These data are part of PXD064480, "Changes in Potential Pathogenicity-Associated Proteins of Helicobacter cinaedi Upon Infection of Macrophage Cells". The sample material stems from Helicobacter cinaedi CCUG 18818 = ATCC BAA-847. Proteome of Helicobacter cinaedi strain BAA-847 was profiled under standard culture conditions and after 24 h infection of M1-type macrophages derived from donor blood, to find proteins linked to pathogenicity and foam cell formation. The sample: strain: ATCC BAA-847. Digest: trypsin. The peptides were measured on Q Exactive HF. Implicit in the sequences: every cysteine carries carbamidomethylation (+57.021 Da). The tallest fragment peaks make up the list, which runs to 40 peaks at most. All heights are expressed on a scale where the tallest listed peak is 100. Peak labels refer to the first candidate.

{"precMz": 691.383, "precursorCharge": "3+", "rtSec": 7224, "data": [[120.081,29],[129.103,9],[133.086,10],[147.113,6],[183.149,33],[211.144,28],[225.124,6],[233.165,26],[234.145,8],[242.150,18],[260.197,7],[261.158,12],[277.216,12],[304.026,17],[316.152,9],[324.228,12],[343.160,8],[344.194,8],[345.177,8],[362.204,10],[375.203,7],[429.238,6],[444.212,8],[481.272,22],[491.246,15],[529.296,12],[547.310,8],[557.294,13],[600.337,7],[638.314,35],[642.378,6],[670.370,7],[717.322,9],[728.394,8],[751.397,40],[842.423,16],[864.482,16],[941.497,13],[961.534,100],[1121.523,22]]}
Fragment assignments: 120.081: imm(F), 129.103: y1-H2O, 147.113: y1, 183.149: internal PL-CO, 211.144: internal PL, 225.124: b2-NH3, 233.165: internal LF-CO, 234.145: y2, 242.150: b2, 261.158: internal LF, 316.152: internal SVE, 324.228: internal PLL, 343.160: internal N(deam)GVA, 344.194: y3-H2O, 345.177: y3-NH3, 362.204: y3, 444.212: internal QSVE, 481.272: y8²⁺, 491.246: y4, 529.296: a5, 557.294: b5, 600.337: internal PLLFE, 638.314: y5, 642.378: a6, 670.370: b6, 728.394: internal PLLFEQ, 751.397: y6, 842.423: b8, 864.482: y7, 941.497: b9, 961.534: y8
Best hit: IQSVEIN(deam)GVAVPLLFEQSK (fairly confident)
Modified residues: deamidation on N7; Molecular formula: C94H154N22O30; Calculated mass: 2071.1201 Da; Matched intensity: 85%; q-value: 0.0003; Measured neutral mass: 2071.127 Da; Stretches of unproven order: I1-Q2, S3-E5, N7-G8, A10-V11